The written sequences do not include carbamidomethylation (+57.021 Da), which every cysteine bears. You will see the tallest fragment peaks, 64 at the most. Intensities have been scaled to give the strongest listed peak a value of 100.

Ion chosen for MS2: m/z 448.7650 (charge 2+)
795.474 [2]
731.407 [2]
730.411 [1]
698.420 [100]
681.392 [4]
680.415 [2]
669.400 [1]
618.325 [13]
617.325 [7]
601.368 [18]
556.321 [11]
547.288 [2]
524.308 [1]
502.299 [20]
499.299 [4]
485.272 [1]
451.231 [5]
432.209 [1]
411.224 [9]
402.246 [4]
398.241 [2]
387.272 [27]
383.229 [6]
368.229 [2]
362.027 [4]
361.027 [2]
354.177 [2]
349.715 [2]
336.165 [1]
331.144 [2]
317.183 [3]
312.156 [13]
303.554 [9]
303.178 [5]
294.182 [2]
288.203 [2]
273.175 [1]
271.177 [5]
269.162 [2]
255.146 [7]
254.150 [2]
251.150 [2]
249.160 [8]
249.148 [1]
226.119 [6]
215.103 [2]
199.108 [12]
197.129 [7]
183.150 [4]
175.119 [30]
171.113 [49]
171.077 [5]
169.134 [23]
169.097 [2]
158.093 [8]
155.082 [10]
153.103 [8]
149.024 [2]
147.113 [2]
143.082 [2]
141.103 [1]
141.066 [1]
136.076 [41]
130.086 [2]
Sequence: TPPVDVLR
Confidence: 99%
Chemical formula: C40H69N11O12 | Monoisotopic mass: 895.5127 Da | Intensity explained: 64% | Bonds covered: 7 of 7 | Cleavage: one end was not made by the enzyme | Order not fixed by the main ion series: none
Matched peaks: 175.119 [y1] | 288.203 [y2] | 387.272 [y3] | 502.299 [y4] | 601.368 [y5] | 698.420 [y6] | 349.715 [y6^2] | 795.474 [y7] | 398.241 [y7^2] | 199.108 [b2] | 158.093 [y1-17] | 271.177 [y2-17] | 485.272 [y4-17] | 680.415 [y6-18] | 681.392 [y6-17] | 171.113 [a2] | 169.134 [internal-PV-28] | 197.129 [internal-PV] | 215.103 [internal-VD] | 294.182 [internal-PPV] | 312.156 [internal-PVD] | 411.224 [internal-PVDV] | 524.308 [internal-PVDVL]

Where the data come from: The sample comes from Equus caballus. Sample details: material: dentin. Protease for the digest: trypsin. Instrument | Q Exactive HF.